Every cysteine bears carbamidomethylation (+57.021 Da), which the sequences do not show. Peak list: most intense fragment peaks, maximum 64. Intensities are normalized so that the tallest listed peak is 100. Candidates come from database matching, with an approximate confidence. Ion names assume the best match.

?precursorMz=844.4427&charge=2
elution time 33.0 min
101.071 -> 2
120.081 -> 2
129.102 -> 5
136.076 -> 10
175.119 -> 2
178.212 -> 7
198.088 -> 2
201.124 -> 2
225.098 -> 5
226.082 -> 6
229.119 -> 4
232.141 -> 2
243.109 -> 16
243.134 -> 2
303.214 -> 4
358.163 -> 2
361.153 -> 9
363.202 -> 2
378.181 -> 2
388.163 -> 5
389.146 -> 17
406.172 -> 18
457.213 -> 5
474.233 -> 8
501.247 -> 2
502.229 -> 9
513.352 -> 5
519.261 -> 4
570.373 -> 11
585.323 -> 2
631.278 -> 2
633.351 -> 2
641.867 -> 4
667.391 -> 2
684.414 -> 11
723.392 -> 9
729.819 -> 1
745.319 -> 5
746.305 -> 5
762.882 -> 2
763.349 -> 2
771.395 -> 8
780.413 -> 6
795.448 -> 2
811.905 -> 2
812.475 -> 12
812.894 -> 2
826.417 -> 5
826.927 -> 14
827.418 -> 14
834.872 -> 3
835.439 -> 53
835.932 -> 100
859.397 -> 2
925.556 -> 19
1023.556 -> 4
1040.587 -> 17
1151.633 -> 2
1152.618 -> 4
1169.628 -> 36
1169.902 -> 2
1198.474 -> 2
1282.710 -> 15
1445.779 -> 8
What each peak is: 303.21 -> y2 +RK | 513.35 -> y4 +PI | 570.37 -> y5 +G | 684.41 -> y6 +N | 812.48 -> y7 +Q | 925.56 -> y8 +L | 1040.59 -> y9 +D | 1169.63 -> y10 +E | 585.32 -> y10(2+) | 1282.71 -> y11 +I | 641.87 -> y11(2+) | 1445.78 -> y12 +Y | 723.39 -> y12(2+) | 780.41 -> y13(2+) +N | 243.11 -> b2 +QN | 406.17 -> b3 +Y | 519.26 -> b4 +I | 771.40 -> b13(2+) | 129.10 -> y1-H2O | 667.39 -> y6-NH3 | 795.45 -> y7-NH3 | 1023.56 -> y9-NH3 | 633.35 -> y11-NH3(2+) | 225.10 -> b2-H2O | 226.08 -> b2-NH3 | 388.16 -> b3-H2O | 389.15 -> b3-NH3 | 501.25 -> b4-H2O | 502.23 -> b4-NH3 | 631.28 -> b5-NH3 | 745.32 -> b6-H2O | 746.31 -> b6-NH3 | 762.88 -> b13-NH3(2+) | 101.07 -> a1 | 378.18 -> a3 | 835.44 -> precursor-H2O(2+) | 835.93 -> precursor-NH3(2+) | 201.12 -> internal DL-CO | 229.12 -> internal DL | 243.13 -> internal IE | 358.16 -> internal IED | 136.08 -> immonium Y
Candidate peptides:
- QNYIEDLQNGPIRK (confidence 99%)
Molecular formula: C73H118N22O24 | Monoisotopic mass: 1686.8689 Da | Error: +1.1 ppm | Explained intensity: 83% | Bond coverage: 12 of 13 | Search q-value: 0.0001 | Order not fixed by the main ion series: P11-I12

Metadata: Sample details: run type: standard; material: synthetic tryptic peptide pool. Spectra were acquired by HCD fragmentation; the instrument was Orbitrap Fusion ETD. These are synthetic peptides, not a digest.